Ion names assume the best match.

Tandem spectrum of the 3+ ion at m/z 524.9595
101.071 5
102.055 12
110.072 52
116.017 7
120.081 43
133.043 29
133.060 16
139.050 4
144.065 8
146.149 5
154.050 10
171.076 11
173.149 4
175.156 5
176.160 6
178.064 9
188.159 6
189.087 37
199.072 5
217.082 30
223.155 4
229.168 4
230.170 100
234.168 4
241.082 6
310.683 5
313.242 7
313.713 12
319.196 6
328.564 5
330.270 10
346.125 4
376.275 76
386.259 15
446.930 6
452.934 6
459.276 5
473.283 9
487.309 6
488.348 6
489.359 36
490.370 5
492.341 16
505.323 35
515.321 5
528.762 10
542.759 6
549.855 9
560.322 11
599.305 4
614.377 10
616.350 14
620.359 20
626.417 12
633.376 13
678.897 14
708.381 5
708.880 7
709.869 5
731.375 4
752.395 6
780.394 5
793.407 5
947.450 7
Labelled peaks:
y(1) +K(tmt) 376.275
y(2) +L 489.359
y(3) +H 626.417
y(3) 2+ 313.713
y(4) 2+ +K(tmt) 492.341
y(5) 2+ +D 549.855
y(6) 2+ +E 614.377
y(7) 2+ +E 678.897
y(7) 3+ 452.934
b(2) +SE 217.082
b(3) +E 346.125
b(6) +EDK(tmt) 947.450
b(7) 2+ +H 542.759
b(8) 2+ +L 599.305
b(2)-H2O 199.072
a(2) 189.087
int EEDK(tmt) 731.375
imm E 102.055
imm H 110.072
intact tag 230.170
Plausible peptides: {"SEEEDK(tmt)HLK(tmt)": "99%"}
Mods: a TMT 6/10/11-plex tag on K6 and a TMT 6/10/11-plex tag on K9; Chemical formula: C62[13C]8H115N15[15N]2O23; Calculated mass: 1571.8561 Da; Precursor error: +0.4 ppm; Matched intensity: 52%; Bonds covered: 7 of 8; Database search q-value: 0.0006

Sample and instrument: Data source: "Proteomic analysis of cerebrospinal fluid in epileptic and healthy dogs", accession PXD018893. This sample is of Canis lupus familiaris origin. The sample: material: cerebrospinal fluid. Peptides were produced with trypsin as the protease. The mass spectrometer was Q Exactive Plus.